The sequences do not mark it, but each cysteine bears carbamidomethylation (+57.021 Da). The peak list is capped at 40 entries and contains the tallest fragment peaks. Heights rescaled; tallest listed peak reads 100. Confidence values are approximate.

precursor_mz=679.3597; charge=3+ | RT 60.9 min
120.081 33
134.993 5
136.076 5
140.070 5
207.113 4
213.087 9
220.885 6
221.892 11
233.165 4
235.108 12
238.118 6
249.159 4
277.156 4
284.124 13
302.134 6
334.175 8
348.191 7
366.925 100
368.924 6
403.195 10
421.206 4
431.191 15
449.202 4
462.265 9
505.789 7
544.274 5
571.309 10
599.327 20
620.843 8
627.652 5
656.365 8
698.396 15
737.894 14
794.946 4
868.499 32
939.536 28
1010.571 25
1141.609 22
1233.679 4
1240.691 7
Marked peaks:
- 120.081: immonium F
- 136.076: immonium Y
- 207.113: YA-CO internal
- 213.087: b2-H2O
- 235.108: YA internal
- 249.159: IY-CO internal
- 277.156: IY internal
- 284.124: b3-H2O
- 302.134: b3
- 334.175: YAV internal
- 348.191: IYA internal
- 421.206: a4
- 431.191: b4-H2O
- 449.202: b4
- 462.265: y4
- 505.789: y10^2
- 544.274: b5-H2O
- 571.309: y11^2
- 599.327: y5
- 620.843: y12^2
- 656.365: y13^2
- 698.396: y6
- 737.894: y14^2
- 868.499: y8
- 939.536: y9
- 1010.571: y10
- 1141.609: y11
- 1240.691: y12
Candidate: ETAFIYAVMAAGLVHSVTR (confident)
Modified residues: none; Elemental formula: C92H146N24O26S; Monoisotopic mass: 2035.0561 Da; Intensity explained: 67%; Backbone bonds with an ion: 12 of 18; Protein match: Protein Wnt-16 (WNT16, Q9UBV4); Position in protein: 119-137; Observed mass: 2035.057 Da

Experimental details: Sample species: Homo sapiens. The protease used was trypsin. Note that fragmentation was by HCD.